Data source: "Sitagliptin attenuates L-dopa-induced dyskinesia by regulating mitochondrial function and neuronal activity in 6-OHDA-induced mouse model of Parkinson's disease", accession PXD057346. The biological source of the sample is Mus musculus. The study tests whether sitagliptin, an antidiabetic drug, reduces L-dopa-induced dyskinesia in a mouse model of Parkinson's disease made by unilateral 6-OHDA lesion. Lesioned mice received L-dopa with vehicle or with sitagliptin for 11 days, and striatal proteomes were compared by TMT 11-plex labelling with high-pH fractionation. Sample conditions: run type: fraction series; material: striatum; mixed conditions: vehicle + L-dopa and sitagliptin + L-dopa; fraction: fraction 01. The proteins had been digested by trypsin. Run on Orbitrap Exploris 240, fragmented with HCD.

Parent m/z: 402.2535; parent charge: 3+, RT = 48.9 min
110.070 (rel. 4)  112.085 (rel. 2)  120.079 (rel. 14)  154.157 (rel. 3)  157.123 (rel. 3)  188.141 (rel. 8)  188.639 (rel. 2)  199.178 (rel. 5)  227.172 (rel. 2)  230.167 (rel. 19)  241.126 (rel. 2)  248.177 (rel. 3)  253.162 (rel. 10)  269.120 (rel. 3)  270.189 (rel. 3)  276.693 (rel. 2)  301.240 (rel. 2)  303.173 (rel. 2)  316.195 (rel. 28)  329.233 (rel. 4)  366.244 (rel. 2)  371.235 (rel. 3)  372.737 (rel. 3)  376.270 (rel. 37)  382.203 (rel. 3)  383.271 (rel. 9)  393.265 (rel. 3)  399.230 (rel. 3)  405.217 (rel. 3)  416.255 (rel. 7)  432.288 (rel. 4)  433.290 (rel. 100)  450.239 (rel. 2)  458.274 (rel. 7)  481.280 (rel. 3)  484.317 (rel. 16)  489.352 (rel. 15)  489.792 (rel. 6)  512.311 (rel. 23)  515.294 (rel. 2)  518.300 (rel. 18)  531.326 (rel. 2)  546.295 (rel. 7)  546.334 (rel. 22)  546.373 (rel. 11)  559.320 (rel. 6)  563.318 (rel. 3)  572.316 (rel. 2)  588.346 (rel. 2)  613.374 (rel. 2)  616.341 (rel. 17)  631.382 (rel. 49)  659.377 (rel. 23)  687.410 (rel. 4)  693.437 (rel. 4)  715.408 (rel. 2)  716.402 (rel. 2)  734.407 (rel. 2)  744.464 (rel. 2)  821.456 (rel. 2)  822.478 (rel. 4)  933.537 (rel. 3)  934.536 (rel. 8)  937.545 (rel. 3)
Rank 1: ILREFLGK[+229.1629]
Confidence: 99%
PTMs: a TMT 6/10/11-plex tag on K8; Explained intensity: 64%; Cleavages seen: 7 of 7; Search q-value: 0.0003; Source protein: Lysophosphatidylserine lipase ABHD12 (Abhd12, Q99LR1); Protein's organism: Mus musculus
Identified fragments:
| m/z | ion |
|---|---|
| 433.290 | y2 |
| 631.382 | a5 |
| 376.270 | y1 |
| 659.377 | b5 |
| 512.311 | b4 |
| 546.334 | y7²⁺ |
| 230.167 | tag ion |
| 484.317 | a4 |
| 120.079 | imm F |
| 546.373 | y3 |
| 383.271 | b3 |
| 546.295 | internal LREF |
| 489.792 | y6²⁺ |
| 199.178 | a2 |
| 693.437 | y4 |
| 822.478 | y5 |
| 481.280 | y6-NH3²⁺ |
| 399.230 | internal LRE |
| 270.189 | internal LR |
| 227.172 | b2 |
| 112.085 | imm R-NH3 |
| 366.244 | b3-NH3 |
| 188.639 | y1²⁺ |